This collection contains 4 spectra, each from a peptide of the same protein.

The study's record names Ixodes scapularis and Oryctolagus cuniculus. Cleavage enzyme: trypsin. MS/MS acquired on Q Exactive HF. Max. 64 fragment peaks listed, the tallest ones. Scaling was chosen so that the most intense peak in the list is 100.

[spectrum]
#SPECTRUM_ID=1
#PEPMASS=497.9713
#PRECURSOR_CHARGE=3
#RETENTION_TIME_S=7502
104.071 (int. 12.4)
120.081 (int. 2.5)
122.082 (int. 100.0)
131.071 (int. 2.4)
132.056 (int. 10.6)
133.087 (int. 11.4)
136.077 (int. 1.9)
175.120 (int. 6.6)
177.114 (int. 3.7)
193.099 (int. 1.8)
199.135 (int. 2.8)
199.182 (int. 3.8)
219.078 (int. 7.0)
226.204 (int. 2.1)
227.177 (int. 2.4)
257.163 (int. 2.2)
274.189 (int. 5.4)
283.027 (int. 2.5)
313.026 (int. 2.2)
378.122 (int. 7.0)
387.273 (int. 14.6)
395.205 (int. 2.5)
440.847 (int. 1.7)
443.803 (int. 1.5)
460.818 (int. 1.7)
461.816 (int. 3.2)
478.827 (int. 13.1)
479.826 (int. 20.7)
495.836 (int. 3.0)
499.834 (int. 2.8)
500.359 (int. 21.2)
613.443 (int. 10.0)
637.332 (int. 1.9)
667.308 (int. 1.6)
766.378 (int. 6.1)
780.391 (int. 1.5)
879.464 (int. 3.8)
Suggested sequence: VSHALEELLLLVR
Conf.: confident
Other possibilities: none in contention
Interpreted peaks:
500.359 y(4)
387.273 y(3)
613.443 y(5)
175.120 y(1)
766.378 b(7)
274.189 y(2)
879.464 b(8)
395.205 b(4)
257.163 y(2)-NH3
637.332 b(6)

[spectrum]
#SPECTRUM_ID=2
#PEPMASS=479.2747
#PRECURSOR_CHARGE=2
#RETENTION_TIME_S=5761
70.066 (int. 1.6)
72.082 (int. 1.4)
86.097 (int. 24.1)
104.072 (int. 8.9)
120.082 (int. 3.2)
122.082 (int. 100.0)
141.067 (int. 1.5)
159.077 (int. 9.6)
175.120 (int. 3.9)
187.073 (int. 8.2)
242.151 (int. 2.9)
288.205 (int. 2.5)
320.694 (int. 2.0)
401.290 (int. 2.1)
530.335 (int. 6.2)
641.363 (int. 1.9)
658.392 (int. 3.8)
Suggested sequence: DALQELLR
Conf.: confident
Other possibilities: none in contention
Interpreted peaks:
86.097 imm. L/I
159.077 a(2)
187.073 b(2)
530.335 y(4)
175.120 y(1)
658.392 y(5)
288.205 y(2)
401.290 y(3)
320.694 y(5)-H2O++
641.363 y(5)-NH3

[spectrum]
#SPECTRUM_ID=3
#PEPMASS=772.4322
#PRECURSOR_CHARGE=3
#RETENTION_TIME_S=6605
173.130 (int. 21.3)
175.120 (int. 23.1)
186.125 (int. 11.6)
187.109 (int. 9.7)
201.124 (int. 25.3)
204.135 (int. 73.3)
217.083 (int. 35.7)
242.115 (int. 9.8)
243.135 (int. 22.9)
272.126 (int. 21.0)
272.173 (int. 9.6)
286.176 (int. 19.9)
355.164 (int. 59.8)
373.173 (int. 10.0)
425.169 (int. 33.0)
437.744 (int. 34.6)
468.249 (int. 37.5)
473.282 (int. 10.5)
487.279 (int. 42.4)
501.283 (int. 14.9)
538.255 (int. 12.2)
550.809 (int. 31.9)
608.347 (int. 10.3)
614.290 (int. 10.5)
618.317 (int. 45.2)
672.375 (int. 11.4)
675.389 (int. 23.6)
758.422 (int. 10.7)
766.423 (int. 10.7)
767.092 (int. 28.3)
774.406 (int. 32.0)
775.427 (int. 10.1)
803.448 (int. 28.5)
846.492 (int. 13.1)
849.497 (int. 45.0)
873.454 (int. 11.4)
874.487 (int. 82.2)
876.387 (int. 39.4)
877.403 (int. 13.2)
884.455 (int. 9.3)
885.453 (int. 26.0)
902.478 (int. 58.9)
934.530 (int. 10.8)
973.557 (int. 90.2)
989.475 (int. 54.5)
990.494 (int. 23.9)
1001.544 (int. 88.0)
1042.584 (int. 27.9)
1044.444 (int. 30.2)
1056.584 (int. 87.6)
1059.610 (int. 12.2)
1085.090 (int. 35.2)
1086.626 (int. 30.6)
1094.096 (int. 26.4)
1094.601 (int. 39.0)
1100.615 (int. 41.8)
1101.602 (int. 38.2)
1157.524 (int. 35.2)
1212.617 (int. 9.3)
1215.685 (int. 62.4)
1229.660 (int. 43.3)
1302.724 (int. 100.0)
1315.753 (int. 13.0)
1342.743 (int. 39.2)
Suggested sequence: YRELLQAVLEVVQRPTSEGK
Conf.: confident
Other possibilities: none in contention
Interpreted peaks:
973.557 b(8)
1001.544 y(9)
1056.584 b(18)++
874.487 b(7)
204.135 y(2)
1215.685 b(10)
902.478 y(8)
618.317 y(6)
849.497 b(14)++
1229.660 y(11)
487.279 b(8)++
1100.615 y(10)
1342.743 y(12)
217.083 internal-SE
1085.090 b(19)++
437.744 b(7)++
550.809 y(10)++
803.448 b(6)
885.453 y(8)-NH3
675.389 b(5)
243.135 internal-EL
501.283 y(9)++
846.492 a(7)
186.125 y(2)-H2O
766.423 prec-H2O+++
608.347 b(10)++
187.109 y(2)-NH3

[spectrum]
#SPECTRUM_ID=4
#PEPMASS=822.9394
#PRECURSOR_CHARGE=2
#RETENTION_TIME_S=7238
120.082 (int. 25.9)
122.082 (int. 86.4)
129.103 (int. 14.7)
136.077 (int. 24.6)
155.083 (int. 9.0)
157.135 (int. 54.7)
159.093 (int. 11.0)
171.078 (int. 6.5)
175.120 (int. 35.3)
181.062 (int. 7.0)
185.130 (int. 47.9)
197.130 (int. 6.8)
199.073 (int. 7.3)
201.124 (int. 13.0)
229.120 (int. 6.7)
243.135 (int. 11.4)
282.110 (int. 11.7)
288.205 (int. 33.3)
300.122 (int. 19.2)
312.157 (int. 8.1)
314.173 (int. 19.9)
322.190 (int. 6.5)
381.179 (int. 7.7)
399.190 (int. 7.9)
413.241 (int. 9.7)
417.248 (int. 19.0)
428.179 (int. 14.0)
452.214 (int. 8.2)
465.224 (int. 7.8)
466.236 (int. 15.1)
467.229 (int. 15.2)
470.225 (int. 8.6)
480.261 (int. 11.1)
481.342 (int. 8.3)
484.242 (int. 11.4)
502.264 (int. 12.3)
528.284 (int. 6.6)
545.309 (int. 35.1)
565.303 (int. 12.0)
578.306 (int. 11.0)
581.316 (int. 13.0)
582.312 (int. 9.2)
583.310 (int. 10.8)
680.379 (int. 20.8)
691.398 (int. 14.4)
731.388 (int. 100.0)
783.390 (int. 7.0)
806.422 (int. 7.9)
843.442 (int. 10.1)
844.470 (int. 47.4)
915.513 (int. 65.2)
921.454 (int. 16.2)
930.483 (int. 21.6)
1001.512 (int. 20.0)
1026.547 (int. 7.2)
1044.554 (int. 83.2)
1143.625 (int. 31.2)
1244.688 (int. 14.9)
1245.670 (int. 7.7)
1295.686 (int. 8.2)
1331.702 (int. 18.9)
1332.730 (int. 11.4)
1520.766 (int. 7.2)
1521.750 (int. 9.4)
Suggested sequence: ALESTVEAIWQEIR
Conf.: confident
Other possibilities: none in contention
Interpreted peaks:
731.388 y(5)
1044.554 y(8)
915.513 y(7)
157.135 a(2)
185.130 b(2)
844.470 y(6)
175.120 y(1)
545.309 y(4)
288.205 y(2)
1143.625 y(9)
314.173 b(3)
417.248 y(3)
1331.702 y(11)
201.124 internal-TV
243.135 internal-LE
484.242 b(5)-H2O
159.093 imm. W
583.310 b(6)-H2O
413.241 internal-VEAI
1026.547 y(8)-H2O
783.390 b(8)-H2O
229.120 internal-VE
528.284 y(4)-NH3

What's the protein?
Talin, putative (IscW_ISCW023338, B7QM86, Ixodes scapularis).